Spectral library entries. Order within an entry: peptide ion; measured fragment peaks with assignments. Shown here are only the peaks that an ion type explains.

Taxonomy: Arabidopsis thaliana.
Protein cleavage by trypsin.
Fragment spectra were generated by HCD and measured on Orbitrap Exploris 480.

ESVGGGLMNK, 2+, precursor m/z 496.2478
129.103[24] (y1-H2O) / 130.087[7] (y1-NH3) / 143.118[2] (internal GL-CO) / 147.113[11] (y1) / 157.098[4] (internal VG)
159.113[11] (internal SV-CO) / 171.113[1] (internal GL) / 187.108[4] (internal SV) / 189.088[15] (a2) / 199.072[26] (b2-H2O)
217.083[15] (b2) / 228.134[4] (internal GGL) / 243.146[3] (y2-H2O) / 244.130[7] (y2-NH3) / 246.092[3] (internal MN)
261.157[29] (y2) / 285.156[9] (internal GGGL) / 298.141[12] (b3-H2O) / 355.161[4] (b4-H2O) / 359.174[1] (internal LMN)
375.171[5] (y3-NH3) / 392.197[18] (y3) / 412.185[2] (b5-H2O) / 416.197[4] (internal GLMN) / 469.204[7] (b6-H2O)
505.280[5] (y4) / 562.304[9] (y5) / 602.298[1] (y6-NH3) / 619.325[23] (y6) / 659.319[5] (y7-NH3)
676.346[100] (y7) / 775.415[17] (y8) / 862.448[3] (y9)
Estimated probability: 99%

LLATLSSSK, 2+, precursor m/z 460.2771
129.102[7] (y1-H2O) / 130.087[4] (y1-NH3) / 145.097[1] (internal AT-CO) / 147.113[6] (y1) / 157.134[3] (internal LA-CO)
173.093[3] (internal AT) / 185.129[3] (internal LA) / 187.145[2] (internal TL-CO) / 199.181[84] (a2) / 201.124[2] (internal LS)
215.139[2] (internal TL) / 216.135[2] (y2-H2O) / 227.176[29] (b2) / 234.145[9] (y2) / 268.166[7] (internal LAT-H2O)
286.177[3] (internal LAT) / 298.214[3] (b3) / 303.167[1] (y3-H2O) / 321.178[12] (y3) / 338.187[2] (y7-H2O^2+)
373.210[3] (internal ATLS) / 381.251[1] (b4-H2O) / 390.199[2] (y4-H2O) / 394.731[2] (y8-H2O^2+) / 408.210[21] (y4)
503.283[2] (y5-H2O) / 521.294[14] (y5) / 604.334[2] (y6-H2O) / 622.342[24] (y6) / 675.368[13] (y7-H2O)
693.379[100] (y7) / 788.454[4] (y8-H2O) / 806.464[23] (y8)
Estimated probability: 99%

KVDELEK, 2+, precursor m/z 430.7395
129.103[100] (y1-H2O) / 130.087[28] (y1-NH3) / 147.113[36] (y1) / 200.176[3] (a2) / 210.161[2] (b2-H2O)
211.145[3] (b2-NH3) / 215.103[4] (internal VD) / 215.140[7] (internal EL-CO) / 228.171[3] (b2) / 243.135[7] (internal EL)
245.078[8] (internal DE) / 258.145[13] (y2-H2O) / 276.156[13] (y2) / 326.172[3] (b3-NH3) / 343.198[3] (b3)
344.146[11] (internal VDE) / 358.162[9] (internal DEL) / 389.240[13] (y3) / 422.228[37] (prec-NH3^2+) / 455.216[6] (b4-NH3)
457.231[5] (internal VDEL) / 472.241[4] (b4) / 487.205[5] (internal DELE) / 500.271[4] (y4-H2O) / 518.284[10] (y4)
557.331[3] (a5) / 567.312[2] (b5-H2O) / 568.297[4] (b5-NH3) / 585.326[5] (b5) / 633.311[43] (y5)
686.373[3] (a6) / 696.358[3] (b6-H2O) / 697.340[3] (b6-NH3) / 714.371[9] (b6) / 715.356[2] (y6-NH3)
732.379[67] (y6)
Estimated probability: 99%

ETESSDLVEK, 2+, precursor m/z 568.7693
129.103[32] (y1-H2O) / 130.086[20] (y1-NH3) / 147.077[16] (internal SS-CO) / 147.113[33] (y1) / 175.072[20] (internal SS)
189.087[5] (internal ES-CO) / 199.072[15] (internal ES-H2O) / 201.124[13] (internal DL-CO) / 203.103[50] (a2) / 213.088[51] (b2-H2O)
217.083[11] (internal ES) / 229.119[18] (internal DL) / 231.099[21] (b2) / 258.146[37] (y2-H2O) / 272.089[5] (internal SSD-H2O)
276.156[70] (y2) / 290.099[10] (internal SSD) / 316.151[18] (internal SDL) / 328.188[7] (internal DLV) / 342.130[20] (b3-H2O)
375.225[38] (y3) / 403.183[17] (internal SSDL) / 419.144[6] (internal ESSD) / 429.162[12] (b4-H2O) / 488.308[32] (y4)
603.337[23] (y5) / 690.368[49] (y6) / 777.400[100] (y7) / 888.432[23] (y8-H2O) / 906.444[40] (y8)
Estimated probability: 99%